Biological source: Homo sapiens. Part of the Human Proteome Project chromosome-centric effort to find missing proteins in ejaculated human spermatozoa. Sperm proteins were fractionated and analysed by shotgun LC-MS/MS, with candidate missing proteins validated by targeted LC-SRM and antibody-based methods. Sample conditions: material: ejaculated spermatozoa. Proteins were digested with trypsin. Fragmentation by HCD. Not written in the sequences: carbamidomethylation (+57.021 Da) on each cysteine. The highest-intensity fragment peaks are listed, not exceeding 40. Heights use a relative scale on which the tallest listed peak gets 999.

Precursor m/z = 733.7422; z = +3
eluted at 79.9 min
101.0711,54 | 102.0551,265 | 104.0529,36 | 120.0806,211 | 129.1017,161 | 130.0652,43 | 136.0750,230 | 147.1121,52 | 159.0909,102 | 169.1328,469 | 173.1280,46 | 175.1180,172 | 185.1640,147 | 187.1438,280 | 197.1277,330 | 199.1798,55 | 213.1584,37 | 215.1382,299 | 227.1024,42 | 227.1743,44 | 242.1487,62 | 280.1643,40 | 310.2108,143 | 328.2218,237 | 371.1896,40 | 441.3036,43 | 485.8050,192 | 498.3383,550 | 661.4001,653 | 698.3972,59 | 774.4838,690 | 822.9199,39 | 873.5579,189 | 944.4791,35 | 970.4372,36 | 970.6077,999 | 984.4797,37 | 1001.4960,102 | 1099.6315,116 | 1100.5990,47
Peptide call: TLIIQEMDGVEPVLYPLLR (99%)
Modified residues: none
Chemical formula: C101H167N23O29S
Calculated monoisotopic mass: 2198.2021 Da
Precursor error: +1.2 ppm
Matched intensity: 83%
Bond coverage: 13 of 18
Neutral mass: 2198.205 Da
Fragment annotation: imm. Q at 101.0711 | imm. E at 102.0551 | imm. M at 104.0529 | imm. Y at 136.0750 | y1 at 175.1180 | int. VL-28 at 185.1640 | a2 at 187.1438 | b2-18 at 197.1277 | int. LI-28 at 199.1798 | int. VL at 213.1584 | b2 at 215.1382 | int. EP at 227.1024 | int. LI at 227.1743 | int. IQ at 242.1487 | b3-18 at 310.2108 | b3 at 328.2218 | int. IQE at 371.1896 | b4 at 441.3036 | y8^2+ at 485.8050 | y4 at 498.3383 | y5 at 661.4001 | b6 at 698.3972 | y6 at 774.4838 | y7 at 873.5579 | b8 at 944.4791 | y8 at 970.6077 | b9-17 at 984.4797 | b9 at 1001.4960 | y9 at 1099.6315